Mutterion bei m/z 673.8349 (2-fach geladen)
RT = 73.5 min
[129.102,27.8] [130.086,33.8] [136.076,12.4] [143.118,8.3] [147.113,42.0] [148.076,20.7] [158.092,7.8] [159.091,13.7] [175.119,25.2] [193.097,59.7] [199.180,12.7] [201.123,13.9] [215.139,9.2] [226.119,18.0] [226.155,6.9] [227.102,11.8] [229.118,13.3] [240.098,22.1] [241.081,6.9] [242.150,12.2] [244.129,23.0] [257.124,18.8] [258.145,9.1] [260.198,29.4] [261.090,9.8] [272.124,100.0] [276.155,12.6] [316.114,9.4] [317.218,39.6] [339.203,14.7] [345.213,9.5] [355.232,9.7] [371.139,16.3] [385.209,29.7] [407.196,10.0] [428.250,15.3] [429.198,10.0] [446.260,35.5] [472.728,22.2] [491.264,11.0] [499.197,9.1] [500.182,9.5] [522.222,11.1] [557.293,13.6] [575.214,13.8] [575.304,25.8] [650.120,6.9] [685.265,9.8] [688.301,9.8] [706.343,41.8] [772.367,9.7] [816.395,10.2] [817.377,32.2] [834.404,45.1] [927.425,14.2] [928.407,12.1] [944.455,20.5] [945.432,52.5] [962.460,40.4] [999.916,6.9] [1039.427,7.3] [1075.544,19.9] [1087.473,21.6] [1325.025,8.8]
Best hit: [Carbamyl]-DLLQQMEEGLK (confidence 0.99)
Calculated mass: 1345.6548 Da
Precursor mass error: +0.4 ppm
Matched intensity: 63%
Protein match: LanC-like protein 2 (LANCL2, Q9NS86)
Protein positions: 83-93
Organism: Homo sapiens
Observed mass: 1345.655 Da
Assignments:
[129.102,27.8] [y1-18] [130.086,33.8] [y1-17] [136.076,12.4] [n/a] [143.118,8.3] [n/a] [147.113,42.0] [y1] [148.076,20.7] [n/a] [158.092,7.8] [n/a] [159.091,13.7] [n/a] [175.119,25.2] [n/a] [193.097,59.7] [n/a] [199.180,12.7] [n/a] [201.123,13.9] [n/a] [215.139,9.2] [n/a] [226.119,18.0] [n/a] [226.155,6.9] [n/a] [227.102,11.8] [n/a] [229.118,13.3] [n/a] [240.098,22.1] [n/a] [241.081,6.9] [n/a] [242.150,12.2] [internal-LQ] [244.129,23.0] [a2] [257.124,18.8] [internal-QQ] [258.145,9.1] [n/a] [260.198,29.4] [y2] [261.090,9.8] [internal-ME] [272.124,100.0] [b2] [276.155,12.6] [n/a] [316.114,9.4] [internal-EEG] [317.218,39.6] [y3] [339.203,14.7] [n/a] [345.213,9.5] [n/a] [355.232,9.7] [internal-LLQ] [371.139,16.3] [n/a] [385.209,29.7] [b3] [407.196,10.0] [n/a] [428.250,15.3] [y4-18] [429.198,10.0] [internal-EEGL] [446.260,35.5] [y4] [472.728,22.2] [y8-18^2] [491.264,11.0] [n/a] [499.197,9.1] [n/a] [500.182,9.5] [n/a] [522.222,11.1] [n/a] [557.293,13.6] [y5-18] [575.214,13.8] [n/a] [575.304,25.8] [y5] [650.120,6.9] [n/a] [685.265,9.8] [n/a] [688.301,9.8] [n/a] [706.343,41.8] [y6] [772.367,9.7] [b6] [816.395,10.2] [y7-18] [817.377,32.2] [y7-17] [834.404,45.1] [y7] [927.425,14.2] [n/a] [928.407,12.1] [n/a] [944.455,20.5] [y8-18] [945.432,52.5] [y8-17] [962.460,40.4] [y8] [999.916,6.9] [n/a] [1039.427,7.3] [n/a] [1075.544,19.9] [y9] [1087.473,21.6] [b9] [1325.025,8.8] [n/a]

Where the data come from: The sample is from Homo sapiens. Conditions of this sample: clinical group: histologically normal; time: adult; material: CD4+ T cells; extract: basic reversed-phase peptide fractionation; method: basic reversed-phase fractionation, LTQ Orbitrap Elite; fraction: 06. Digestion enzyme: trypsin. Dissociation method: HCD.